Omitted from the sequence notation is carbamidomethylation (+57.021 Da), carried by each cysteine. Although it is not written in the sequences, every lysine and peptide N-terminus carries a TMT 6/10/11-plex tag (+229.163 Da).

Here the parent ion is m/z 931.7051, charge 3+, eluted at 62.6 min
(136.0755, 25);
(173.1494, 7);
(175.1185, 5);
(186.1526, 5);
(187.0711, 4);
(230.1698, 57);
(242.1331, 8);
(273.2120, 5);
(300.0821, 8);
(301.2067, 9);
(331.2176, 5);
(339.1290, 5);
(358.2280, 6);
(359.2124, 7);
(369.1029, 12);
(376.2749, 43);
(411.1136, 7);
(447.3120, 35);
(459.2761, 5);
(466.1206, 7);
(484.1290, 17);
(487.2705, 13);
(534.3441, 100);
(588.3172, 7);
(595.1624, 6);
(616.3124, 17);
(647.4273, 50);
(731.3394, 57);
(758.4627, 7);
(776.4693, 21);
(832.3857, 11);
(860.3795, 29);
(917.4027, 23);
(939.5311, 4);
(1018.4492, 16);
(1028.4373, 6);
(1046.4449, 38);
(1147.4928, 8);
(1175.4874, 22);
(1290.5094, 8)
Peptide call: AGEEDEGEEDS(+79.97)DS(+79.97)DYEISAK 90%
Formula: C102[13C]8H169N23[15N]2O55P2; Monoisotopic mass: 2792.0880 Da; Precursor mass error: +2.0 ppm; Explained intensity: 86%; Cleavages seen: 16 of 19; Protein: NBAS subunit of NRZ tethering complex (NBAS, A2RRP1); Protein positions: 463-482; Measured neutral mass: 2792.093 Da
Fragment assignments: 136.0755 = imm(Y), 187.0711 = internal GE, 230.1698 = intact tag, 273.2120 = a1, 301.2067 = b1, 358.2280 = b2, 376.2749 = y1, 447.3120 = y2, 459.2761 = a3, 487.2705 = b3, 534.3441 = y3, 588.3172 = a4, 616.3124 = b4, 647.4273 = y4, 731.3394 = b5, 758.4627 = y5-H2O, 776.4693 = y5, 832.3857 = a6, 860.3795 = b6, 917.4027 = b7, 939.5311 = y6, 1018.4492 = a8, 1028.4373 = b8-H2O, 1046.4449 = b8, 1147.4928 = a9, 1175.4874 = b9, 1290.5094 = b10

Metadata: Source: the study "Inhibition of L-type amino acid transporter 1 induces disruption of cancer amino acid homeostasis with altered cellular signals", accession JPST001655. The sample derives from Homo sapiens. Conditions of this sample: material: biliary tract cancer cells; strain: KKU-100; time: 15 min; extract: Fe(III)-IMAC phosphopeptide enrichment. Proteolytic enzyme: trypsin. Instrument of acquisition: Q Exactive.